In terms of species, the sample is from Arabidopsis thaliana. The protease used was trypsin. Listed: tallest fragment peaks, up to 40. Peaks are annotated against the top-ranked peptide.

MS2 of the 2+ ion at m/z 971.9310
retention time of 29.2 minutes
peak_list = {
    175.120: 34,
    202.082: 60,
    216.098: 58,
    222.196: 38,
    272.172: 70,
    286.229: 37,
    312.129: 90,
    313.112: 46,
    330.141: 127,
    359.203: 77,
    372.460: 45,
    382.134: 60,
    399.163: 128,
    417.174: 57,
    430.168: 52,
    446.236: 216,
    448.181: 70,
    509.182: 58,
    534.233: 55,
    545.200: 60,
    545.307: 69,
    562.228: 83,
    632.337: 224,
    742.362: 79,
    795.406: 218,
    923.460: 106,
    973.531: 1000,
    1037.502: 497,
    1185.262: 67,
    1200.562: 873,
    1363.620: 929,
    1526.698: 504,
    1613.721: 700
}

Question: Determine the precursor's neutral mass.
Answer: The value is 1941.847 Da, the product of (m/z − 1.00728) and 2.

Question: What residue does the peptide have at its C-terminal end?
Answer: Arginine, symbol R.

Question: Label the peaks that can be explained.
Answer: 175.120: y1, 272.172: y2, 359.203: y3, 446.236: y4, 545.307: y5, 632.337: y6, 795.406: y7, 923.460: y8, 1037.502: y9, 1200.562: y10, 1363.620: y11, 1526.698: y12, 1613.721: y13, 202.082: b2, 330.141: b3, 417.174: b4, 312.129: b3-H2O, 313.112: b3-NH3, 399.163: b4-H2O, 562.228: b5-H2O, 216.098: int SQ

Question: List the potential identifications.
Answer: NSQSYYYNQYSVSSPR 0.99